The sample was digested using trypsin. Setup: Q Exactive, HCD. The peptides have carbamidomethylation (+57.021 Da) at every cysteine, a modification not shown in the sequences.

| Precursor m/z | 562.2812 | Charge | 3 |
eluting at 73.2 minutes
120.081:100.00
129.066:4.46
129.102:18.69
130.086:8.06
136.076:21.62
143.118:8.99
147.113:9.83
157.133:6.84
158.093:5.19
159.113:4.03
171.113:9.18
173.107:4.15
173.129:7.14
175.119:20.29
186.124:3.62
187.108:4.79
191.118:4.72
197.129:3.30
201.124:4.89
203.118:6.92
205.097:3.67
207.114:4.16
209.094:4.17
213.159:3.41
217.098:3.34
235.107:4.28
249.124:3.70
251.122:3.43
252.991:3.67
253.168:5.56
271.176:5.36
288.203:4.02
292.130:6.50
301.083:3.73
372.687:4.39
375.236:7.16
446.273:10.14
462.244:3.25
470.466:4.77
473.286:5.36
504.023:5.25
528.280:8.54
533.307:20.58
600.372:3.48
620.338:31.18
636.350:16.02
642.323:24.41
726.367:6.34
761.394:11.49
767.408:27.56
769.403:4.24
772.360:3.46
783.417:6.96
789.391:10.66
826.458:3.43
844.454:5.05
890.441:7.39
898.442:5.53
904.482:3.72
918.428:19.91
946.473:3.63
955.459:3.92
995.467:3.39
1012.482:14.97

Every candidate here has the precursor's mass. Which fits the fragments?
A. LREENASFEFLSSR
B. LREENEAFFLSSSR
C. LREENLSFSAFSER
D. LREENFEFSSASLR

D, i.e. LREENFEFSSASLR.

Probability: 99%
Fragment ions: 175.119 = y1, 288.203 = y2, 375.236 = y3, 446.273 = y4, 533.307 = y5, 620.338 = y6, 767.408 = y7, 528.280 = b4, 642.323 = b5, 789.391 = b6, 918.428 = b7, 158.093 = y1-17, 271.176 = y2-17, 253.168 = b2-17, 191.118 = b3-18(2+), 772.360 = b6-17, 761.394 = a6, 890.441 = a7, 173.129 = SL-28 internal, 201.124 = SL internal, 207.114 = FS-28 internal, 217.098 = FS-18 internal, 235.107 = FS internal, 120.081 = Imm-F